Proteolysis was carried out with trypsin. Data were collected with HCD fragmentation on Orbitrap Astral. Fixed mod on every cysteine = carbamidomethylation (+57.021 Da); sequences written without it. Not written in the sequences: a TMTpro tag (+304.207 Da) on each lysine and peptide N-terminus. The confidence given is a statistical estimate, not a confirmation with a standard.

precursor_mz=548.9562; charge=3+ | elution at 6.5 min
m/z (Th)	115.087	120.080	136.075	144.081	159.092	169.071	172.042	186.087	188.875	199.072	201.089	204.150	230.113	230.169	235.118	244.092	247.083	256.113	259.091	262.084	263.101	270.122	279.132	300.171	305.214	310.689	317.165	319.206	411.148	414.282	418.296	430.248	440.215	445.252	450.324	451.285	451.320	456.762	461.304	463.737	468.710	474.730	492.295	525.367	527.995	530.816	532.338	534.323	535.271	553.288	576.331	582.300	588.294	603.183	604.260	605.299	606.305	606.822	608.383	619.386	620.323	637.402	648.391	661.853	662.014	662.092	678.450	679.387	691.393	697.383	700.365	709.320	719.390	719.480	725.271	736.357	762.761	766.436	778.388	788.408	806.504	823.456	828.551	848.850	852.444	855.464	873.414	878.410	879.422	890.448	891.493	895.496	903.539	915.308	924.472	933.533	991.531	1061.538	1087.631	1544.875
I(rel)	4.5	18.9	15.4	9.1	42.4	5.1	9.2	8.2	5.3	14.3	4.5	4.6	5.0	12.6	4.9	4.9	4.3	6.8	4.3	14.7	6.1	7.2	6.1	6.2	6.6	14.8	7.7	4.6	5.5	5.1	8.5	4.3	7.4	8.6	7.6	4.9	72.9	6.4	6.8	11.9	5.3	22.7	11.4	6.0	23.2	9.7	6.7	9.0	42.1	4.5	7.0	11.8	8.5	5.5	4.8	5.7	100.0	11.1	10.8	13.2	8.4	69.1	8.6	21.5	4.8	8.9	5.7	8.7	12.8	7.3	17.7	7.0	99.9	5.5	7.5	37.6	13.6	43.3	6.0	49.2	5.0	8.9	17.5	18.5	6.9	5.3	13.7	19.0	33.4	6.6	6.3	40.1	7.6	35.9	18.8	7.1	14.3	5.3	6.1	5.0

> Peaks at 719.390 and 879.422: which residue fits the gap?
The distance between the peaks is 160.032, which fits the residue mass of cysteine (C) with carbamidomethylation, 160.031.

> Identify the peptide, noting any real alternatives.
DDAICEWK
P(correct): 0.99

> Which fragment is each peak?
ion	m/z
immonium W	159.092
whole tag	305.214
y2-NH3(2+)	310.689
y2(2+)	319.206
y1	451.320
y4(2+)	463.737
b2	535.271
b3-H2O	588.294
b3	606.305
y2-H2O	619.386
y2	637.402
a4	691.393
b4	719.390
y3	766.436
b5	879.422

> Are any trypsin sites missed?
The peptide contains none.

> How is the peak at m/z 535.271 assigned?
m/z 535.271 is labelled b2, which refers to the first 2 residues (DD), charge 1+.